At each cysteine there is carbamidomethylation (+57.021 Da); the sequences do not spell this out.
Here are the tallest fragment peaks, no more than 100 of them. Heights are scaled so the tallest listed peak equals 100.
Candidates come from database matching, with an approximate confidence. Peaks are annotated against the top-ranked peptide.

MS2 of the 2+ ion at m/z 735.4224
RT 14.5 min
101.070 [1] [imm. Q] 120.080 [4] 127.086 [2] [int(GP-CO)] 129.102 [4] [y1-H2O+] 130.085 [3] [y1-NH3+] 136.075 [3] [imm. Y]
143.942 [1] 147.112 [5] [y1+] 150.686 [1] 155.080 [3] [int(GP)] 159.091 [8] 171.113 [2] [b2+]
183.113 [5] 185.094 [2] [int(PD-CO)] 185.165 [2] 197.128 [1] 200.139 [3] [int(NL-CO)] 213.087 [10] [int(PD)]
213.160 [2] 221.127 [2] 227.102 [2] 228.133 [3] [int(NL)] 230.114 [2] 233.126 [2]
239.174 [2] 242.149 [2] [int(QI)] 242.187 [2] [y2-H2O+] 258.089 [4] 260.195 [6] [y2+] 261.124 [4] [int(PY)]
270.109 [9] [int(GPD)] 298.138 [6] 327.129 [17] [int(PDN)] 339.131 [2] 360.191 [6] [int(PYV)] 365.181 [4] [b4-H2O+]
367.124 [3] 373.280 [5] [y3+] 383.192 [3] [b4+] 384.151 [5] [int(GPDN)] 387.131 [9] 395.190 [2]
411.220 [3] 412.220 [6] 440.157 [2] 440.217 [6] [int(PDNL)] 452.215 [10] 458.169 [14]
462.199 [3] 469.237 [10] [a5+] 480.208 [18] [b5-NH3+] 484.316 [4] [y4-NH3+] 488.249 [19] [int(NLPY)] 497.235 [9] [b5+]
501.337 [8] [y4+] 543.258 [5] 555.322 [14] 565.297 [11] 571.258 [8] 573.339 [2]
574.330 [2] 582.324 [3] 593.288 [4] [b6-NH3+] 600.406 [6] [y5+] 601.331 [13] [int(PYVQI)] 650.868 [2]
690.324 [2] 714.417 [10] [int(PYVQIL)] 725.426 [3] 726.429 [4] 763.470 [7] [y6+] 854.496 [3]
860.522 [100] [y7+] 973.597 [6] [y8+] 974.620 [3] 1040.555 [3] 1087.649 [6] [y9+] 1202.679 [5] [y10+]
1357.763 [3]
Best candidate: IGPDNLPYVQILK
Match probability: 0.99
Mods: none
Molecular formula: C69H112N16O19
Mass error: +0.9 ppm
Explained intensity: 67%
Bonds covered: 11 of 12
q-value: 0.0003
Neutral mass: 1468.830 Da
Order taken from the database: I1-G2

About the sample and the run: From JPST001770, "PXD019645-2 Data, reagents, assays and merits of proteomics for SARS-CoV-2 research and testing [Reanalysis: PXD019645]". Enzyme: trypsin. The instrument in this experiment was Orbitrap Fusion Lumos.